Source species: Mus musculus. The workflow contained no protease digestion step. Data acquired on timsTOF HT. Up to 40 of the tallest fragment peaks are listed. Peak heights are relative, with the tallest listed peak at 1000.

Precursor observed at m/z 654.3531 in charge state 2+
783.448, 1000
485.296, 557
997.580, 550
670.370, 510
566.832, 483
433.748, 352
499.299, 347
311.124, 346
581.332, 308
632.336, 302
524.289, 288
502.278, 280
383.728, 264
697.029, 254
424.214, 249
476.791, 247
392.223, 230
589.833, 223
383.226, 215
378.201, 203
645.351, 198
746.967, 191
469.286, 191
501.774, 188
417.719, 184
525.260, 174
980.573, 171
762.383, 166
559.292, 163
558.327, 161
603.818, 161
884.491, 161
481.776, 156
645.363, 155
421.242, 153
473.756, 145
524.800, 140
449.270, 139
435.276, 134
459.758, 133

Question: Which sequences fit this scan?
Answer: (ac)-AQRSGKITLYE
ID confidence: 0.99

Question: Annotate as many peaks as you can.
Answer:
783.448 → b7+
997.580 → b9+
670.370 → b6+
433.748 → b8-H2O++
499.299 → b9++
311.124 → y2+
383.728 → y6++
424.214 → y3+
392.223 → b7++
383.226 → b7-H2O++
645.351 → precursor-H2O++
525.260 → y4+
884.491 → b8+
524.800 → y9-H2O++